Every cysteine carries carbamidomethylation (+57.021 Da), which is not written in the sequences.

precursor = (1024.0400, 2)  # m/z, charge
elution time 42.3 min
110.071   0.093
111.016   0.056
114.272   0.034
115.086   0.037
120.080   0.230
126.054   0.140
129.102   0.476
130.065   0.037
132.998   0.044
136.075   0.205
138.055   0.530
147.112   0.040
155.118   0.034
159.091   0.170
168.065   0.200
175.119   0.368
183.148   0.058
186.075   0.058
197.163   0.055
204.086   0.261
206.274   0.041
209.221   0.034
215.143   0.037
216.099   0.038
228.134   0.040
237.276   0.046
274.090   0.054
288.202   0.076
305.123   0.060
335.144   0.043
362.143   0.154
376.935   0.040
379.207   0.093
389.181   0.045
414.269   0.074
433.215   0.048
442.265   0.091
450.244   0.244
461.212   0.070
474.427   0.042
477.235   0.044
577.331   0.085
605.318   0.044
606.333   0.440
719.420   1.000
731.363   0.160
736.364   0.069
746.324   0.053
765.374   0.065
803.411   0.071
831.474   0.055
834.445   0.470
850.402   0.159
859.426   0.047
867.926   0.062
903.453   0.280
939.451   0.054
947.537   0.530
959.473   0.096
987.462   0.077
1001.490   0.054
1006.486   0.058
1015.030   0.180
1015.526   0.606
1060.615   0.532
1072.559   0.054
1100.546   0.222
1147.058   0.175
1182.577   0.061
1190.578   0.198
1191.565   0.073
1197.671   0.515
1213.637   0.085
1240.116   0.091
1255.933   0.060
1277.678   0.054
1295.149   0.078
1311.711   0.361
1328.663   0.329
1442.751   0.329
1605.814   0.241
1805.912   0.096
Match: KIAEYMNHLIDIGVAGFR, very strong
PTMs: none
Neutral mass: 2046.065 Da
Order not fixed by the main ion series: K1-I2, G13-V14, G16-F17
Annotation: 719.42: y7, 1015.53: parent-NH3²⁺, 1060.62: y10, 947.54: y9, 1197.67: y11, 834.45: y8, 606.33: y6, 175.12: y1, 1311.71: y12, 1442.75: y13, 1328.66: b11, 903.45: y16²⁺, 450.24: y4, 1605.81: y14, 120.08: Imm-F, 1100.55: b9, 136.08: Imm-Y, 1015.03: parent-H2O²⁺, 850.40: b7, 1805.91: y16, 959.47: a8, 379.21: y3, 110.07: Imm-H, 442.27: b4, 1213.64: b10, 577.33: a5, 987.46: b8, 414.27: a4, 803.41: y14²⁺, 736.36: b6, 867.93: y15²⁺, 1072.56: a9, 433.22: y4-NH3, 859.43: y15-NH3²⁺, 605.32: b5, 477.24: int. IAEY, 228.13: int. GVA

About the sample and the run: Organism of origin: Homo sapiens. Acquired with HCD fragmentation.